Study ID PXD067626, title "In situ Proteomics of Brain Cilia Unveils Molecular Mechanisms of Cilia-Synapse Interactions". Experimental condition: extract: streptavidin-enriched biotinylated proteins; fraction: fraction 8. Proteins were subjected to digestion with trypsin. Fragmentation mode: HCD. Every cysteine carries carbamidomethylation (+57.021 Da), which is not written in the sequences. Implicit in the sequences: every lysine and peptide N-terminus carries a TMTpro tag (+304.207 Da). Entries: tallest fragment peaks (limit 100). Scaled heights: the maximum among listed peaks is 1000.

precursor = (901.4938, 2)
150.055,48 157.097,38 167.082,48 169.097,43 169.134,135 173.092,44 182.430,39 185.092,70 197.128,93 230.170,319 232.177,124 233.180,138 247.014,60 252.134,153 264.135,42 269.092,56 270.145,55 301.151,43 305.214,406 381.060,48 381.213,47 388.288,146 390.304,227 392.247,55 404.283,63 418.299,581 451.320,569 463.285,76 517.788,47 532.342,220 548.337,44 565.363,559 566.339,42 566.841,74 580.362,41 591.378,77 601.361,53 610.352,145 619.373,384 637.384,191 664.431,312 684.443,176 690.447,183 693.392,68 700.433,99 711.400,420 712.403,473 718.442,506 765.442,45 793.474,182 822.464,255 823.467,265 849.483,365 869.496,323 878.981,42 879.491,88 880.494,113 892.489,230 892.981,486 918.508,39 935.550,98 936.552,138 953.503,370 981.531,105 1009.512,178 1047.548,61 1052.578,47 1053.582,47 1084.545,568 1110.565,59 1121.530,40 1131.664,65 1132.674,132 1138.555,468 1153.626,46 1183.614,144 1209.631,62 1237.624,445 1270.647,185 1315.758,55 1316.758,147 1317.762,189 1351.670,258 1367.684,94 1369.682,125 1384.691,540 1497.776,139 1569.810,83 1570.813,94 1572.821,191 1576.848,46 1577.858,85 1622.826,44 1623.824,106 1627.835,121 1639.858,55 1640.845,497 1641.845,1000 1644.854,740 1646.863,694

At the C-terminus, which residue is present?
The residue is lysine (K).

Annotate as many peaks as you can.
int. NSV = 301.151, cleaved tag = 305.214, a1 = 390.304, b1 = 418.299, y1 = 451.320, b2 = 532.342, y2-NH3 = 548.337, y2 = 565.363, a3 = 591.378, b3-H2O = 601.361, b3 = 619.373, y3 = 664.431, a4 = 690.447, b4-H2O = 700.433, b4 = 718.442, y4 = 793.474, b5 = 849.483, p-H2O^2+ = 892.489, p-NH3^2+ = 892.981, y5 = 953.503, b6 = 1009.512, y6 = 1084.545, a7 = 1110.565, b7-NH3 = 1121.530, b7 = 1138.555, y7 = 1183.614, a8 = 1209.631, b8 = 1237.624, y8 = 1270.647, b9 = 1351.670, y9 = 1384.691

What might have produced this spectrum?
INSVMCEVNK, probability 99%
Probable second peptide in the scan: SAFTPATATGSSPSPVLGQGEK [z=3] - b2 = 463.285, y2 = 580.362, b3 = 610.352, y3 = 637.384, b4 = 711.400, y4 = 765.442, y5 = 822.464, b6 = 879.491, y6 = 935.550, y8 = 1131.664, y10 = 1315.758